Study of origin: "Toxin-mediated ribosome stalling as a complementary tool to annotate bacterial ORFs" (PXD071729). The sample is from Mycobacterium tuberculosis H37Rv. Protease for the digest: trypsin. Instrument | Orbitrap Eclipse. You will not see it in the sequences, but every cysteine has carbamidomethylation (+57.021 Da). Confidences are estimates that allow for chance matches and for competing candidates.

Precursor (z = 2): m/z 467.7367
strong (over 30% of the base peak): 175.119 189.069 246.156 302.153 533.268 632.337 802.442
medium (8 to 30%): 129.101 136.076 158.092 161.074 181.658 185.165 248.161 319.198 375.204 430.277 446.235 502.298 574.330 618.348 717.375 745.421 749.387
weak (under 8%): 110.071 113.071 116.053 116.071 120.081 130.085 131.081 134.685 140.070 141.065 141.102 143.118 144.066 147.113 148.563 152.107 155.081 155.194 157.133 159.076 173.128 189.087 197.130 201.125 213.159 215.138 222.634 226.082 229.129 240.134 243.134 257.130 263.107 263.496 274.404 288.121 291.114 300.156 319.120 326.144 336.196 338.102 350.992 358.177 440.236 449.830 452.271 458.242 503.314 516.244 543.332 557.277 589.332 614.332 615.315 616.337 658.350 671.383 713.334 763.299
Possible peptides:
  NAMDALATK | fairly confident
Molecular formula: C38H67N11O14S; Backbone bonds with an ion: 6 of 8; Source protein: Carboxypeptidase Rv3627c (Rv3627c, O06380); Precursor neutral mass: 933.459 Da; Residues the ladder does not order: N1-A2, A5-L6
Explained peaks: y1-H2O at 129.101, y1-NH3 at 130.085, y1 at 147.113, a2 at 158.092, y2 at 248.161, y3 at 319.198, y5 at 503.314, y6 at 618.348, y7 at 749.387